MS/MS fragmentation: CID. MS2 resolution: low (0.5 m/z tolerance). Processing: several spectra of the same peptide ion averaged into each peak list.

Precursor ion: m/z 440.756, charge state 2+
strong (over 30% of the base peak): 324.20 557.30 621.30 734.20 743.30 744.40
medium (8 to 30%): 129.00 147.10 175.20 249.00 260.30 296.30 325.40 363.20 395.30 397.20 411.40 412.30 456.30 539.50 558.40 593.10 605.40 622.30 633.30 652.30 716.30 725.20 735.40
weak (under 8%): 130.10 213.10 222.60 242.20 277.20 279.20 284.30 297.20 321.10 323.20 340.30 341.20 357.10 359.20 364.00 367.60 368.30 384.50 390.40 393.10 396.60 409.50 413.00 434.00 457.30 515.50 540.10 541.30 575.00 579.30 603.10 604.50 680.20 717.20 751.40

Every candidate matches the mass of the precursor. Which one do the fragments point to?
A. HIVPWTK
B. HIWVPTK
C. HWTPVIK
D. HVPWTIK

The answer is C, HWTPVIK. How many b and y ions match? 6 for A, 6 for B, 11 for C and 6 for D.

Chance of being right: 0.99
Marked peaks:
147.10	y1 +K
260.30	y2 +I
359.20	y3 +V
456.30	y4 +P
557.30	y5 +T
743.30	y6 +W
324.20	b2 +HW
621.30	b5 +TPV
734.20	b6 +I
129.00	y1-H2O
242.20	y2-H2O
341.20	y3-H2O
716.30	b6-H2O
296.30	a2
397.20	a3
457.30	y4 isotope
558.40	y5 isotope
622.30	b5 isotope
717.20	b6-H2O isotope
744.40	y6 isotope